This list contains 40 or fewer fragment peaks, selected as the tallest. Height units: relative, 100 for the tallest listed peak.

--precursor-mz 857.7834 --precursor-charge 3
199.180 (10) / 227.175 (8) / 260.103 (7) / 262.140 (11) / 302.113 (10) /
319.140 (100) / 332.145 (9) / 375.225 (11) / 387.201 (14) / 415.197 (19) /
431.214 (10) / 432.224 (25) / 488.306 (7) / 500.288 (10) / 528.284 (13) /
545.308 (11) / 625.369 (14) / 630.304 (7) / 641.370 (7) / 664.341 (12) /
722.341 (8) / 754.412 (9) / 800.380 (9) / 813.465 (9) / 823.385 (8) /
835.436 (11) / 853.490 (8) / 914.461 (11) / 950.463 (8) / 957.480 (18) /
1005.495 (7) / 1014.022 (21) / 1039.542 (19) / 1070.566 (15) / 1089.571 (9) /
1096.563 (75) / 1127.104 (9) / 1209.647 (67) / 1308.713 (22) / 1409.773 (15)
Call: NGFLLLSDSNTTVLGGEVEHLIDK (confidence 99%)
Calculated mass: 2570.3228 Da; Intensity explained: 79%; Observed mass: 2570.328 Da; Stretches of unproven order: N1-F3, S7-T11, G16-E17, D23-K24
Assigned peaks:
199.180 (10) internal LL-CO / 227.175 (8) internal LL / 260.103 (7) unknown / 262.140 (11) y2 / 302.113 (10) b3-NH3 /
319.140 (100) b3 / 332.145 (9) unknown / 375.225 (11) y3 / 387.201 (14) unknown / 415.197 (19) b4-NH3 /
431.214 (10) unknown / 432.224 (25) b4 / 488.306 (7) y4 / 500.288 (10) unknown / 528.284 (13) b5-NH3 /
545.308 (11) b5 / 625.369 (14) y5 / 630.304 (7) unknown / 641.370 (7) b6-NH3 / 664.341 (12) unknown /
722.341 (8) unknown / 754.412 (9) y6 / 800.380 (9) unknown / 813.465 (9) unknown / 823.385 (8) unknown /
835.436 (11) unknown / 853.490 (8) y7 / 914.461 (11) unknown / 950.463 (8) unknown / 957.480 (18) y18 2+ /
1005.495 (7) y19-NH3 2+ / 1014.022 (21) y19 2+ / 1039.542 (19) y9 / 1070.566 (15) y20 2+ / 1089.571 (9) unknown /
1096.563 (75) y10 / 1127.104 (9) y21 2+ / 1209.647 (67) y11 / 1308.713 (22) y12 / 1409.773 (15) y13

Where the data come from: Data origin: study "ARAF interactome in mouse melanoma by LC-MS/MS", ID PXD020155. The sample was prepared from Mus musculus. Digested with trypsin. Fragmentation: HCD; instrument: Q Exactive HF-X.